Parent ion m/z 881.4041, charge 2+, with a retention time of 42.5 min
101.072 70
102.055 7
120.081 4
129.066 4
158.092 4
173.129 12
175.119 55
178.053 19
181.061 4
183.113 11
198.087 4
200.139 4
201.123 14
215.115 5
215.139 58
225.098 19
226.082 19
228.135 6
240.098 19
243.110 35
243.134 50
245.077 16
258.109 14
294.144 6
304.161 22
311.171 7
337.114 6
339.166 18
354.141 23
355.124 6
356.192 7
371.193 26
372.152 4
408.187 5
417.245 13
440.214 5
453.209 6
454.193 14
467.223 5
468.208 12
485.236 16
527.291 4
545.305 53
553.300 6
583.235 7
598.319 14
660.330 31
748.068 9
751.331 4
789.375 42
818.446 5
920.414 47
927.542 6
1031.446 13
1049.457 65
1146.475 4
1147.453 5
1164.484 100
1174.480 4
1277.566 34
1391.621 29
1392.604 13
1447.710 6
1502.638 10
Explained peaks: 175.119 y1 +R | 304.161 y2 +E | 417.245 y3 +L | 545.305 y4 +Q | 660.330 y5 +D | 789.375 y6 +E | 920.414 y7 +M | 1049.457 y8 +E | 1164.484 y9 +D | 1277.566 y10 +L | 1391.621 y11 +N | 243.134 b2 +LE | 371.193 b3 +Q | 485.236 b4 +N | 598.319 b5 +L | 158.092 y1-17 | 527.291 y4-18 | 1031.446 y8-18 | 1146.475 y9-18 | 1147.453 y9-17 | 1502.638 y12-17 | 751.331 y12-18^2+ | 467.223 b4-18 | 468.208 b4-17 | 215.139 a2 | 200.139 int. NL-28 | 215.115 int. QN-28 | 228.135 int. NL | 240.098 int. EQ-18 | 243.110 int. QN | 245.077 int. DE | 258.109 int. EQ | 354.141 int. EQN-18 | 356.192 int. QNL | 372.152 int. EQN | 101.072 imm. Q | 102.055 imm. E
Shortlist:
1. LEQNLDEMEDQLER, probability 0.99
Modified residues: none; Chemical formula: C71H116N20O30S; Calculated mass: 1760.7887 Da; Precursor mass error: +2.8 ppm; Matched intensity: 79%; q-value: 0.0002; Measured neutral mass: 1760.794 Da; Stretches of unproven order: L1-E2

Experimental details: The sample analysed here came from Macrostomum lignano. The sample was digested using trypsin. Fragmentation was carried out by HCD, with Q Exactive as the instrument.